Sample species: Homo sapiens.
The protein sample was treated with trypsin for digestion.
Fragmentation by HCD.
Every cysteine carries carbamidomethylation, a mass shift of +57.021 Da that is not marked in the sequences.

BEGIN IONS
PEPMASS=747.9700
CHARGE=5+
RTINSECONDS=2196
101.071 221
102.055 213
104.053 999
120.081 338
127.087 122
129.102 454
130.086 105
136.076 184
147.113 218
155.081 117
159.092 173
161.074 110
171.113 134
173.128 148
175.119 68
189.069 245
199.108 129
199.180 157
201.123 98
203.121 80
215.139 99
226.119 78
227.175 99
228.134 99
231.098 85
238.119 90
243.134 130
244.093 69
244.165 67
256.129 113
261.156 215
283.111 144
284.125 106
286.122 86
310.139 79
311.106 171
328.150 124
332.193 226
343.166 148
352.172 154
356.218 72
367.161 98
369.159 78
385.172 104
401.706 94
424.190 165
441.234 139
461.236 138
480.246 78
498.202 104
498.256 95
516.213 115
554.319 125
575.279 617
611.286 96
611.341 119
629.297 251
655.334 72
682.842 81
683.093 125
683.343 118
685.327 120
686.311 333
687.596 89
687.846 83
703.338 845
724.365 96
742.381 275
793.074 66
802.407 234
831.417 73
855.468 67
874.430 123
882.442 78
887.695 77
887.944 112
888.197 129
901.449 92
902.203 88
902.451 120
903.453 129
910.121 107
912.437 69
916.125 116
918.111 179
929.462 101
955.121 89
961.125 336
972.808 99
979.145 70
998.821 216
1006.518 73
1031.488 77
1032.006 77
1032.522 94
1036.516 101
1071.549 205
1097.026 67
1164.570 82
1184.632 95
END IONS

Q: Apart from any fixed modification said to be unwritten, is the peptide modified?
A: Nope.

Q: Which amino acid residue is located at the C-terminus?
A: Residue: lysine (K).

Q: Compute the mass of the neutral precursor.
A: 3734.814 Da, where the mass equals 5 times (m/z − 1.00728).

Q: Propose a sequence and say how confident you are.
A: MGPTELLIEMEDWKGDKVKAHYGGFTVQNEANK, 99%

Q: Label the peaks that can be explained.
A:
101.071 → imm. Q
102.055 → imm. E
104.053 → imm. M
120.081 → imm. F
127.087 → int GP-CO
129.102 → y1-H2O
130.086 → y1-NH3
136.076 → imm. Y
147.113 → y1
155.081 → int GP
159.092 → imm. W
161.074 → a2
171.113 → int PT-CO
173.128 → int TV-CO
189.069 → b2
199.108 → int PT
199.180 → int LL-CO
201.123 → int TV
215.139 → int EL-CO
227.175 → int LL
228.134 → int VQ
231.098 → int TE
238.119 → int GPT-H2O
243.134 → int EL
244.093 → int NE
256.129 → int GPT
261.156 → y2
286.122 → b3
310.139 → int PTE-H2O
328.150 → int PTE
332.193 → y3
343.166 → y6-H2O++
352.172 → y6++
356.218 → int ELL
369.159 → b4-H2O
385.172 → int GPTE
401.706 → y7++
441.234 → int PTEL
461.236 → y4
498.202 → b5-H2O
516.213 → b5
554.319 → int PTELL
575.279 → y5
611.286 → b6-H2O
629.297 → b6
685.327 → y6-H2O
686.311 → y6-NH3
703.338 → y6
724.365 → b7-H2O
742.381 → b7
793.074 → y21+++
802.407 → y7
831.417 → y22+++
855.468 → b8
874.430 → y23+++
903.453 → y8
918.111 → y24+++
961.125 → y25+++
998.821 → y26+++
1036.516 → y27+++
1164.570 → y11

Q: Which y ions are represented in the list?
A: y1, y2, y3, y4, y5, y6, y7, y8, y11, y21, y22, y23, y24, y25, y26 and y27.

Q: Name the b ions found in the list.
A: b2, b3, b5, b6, b7 and b8.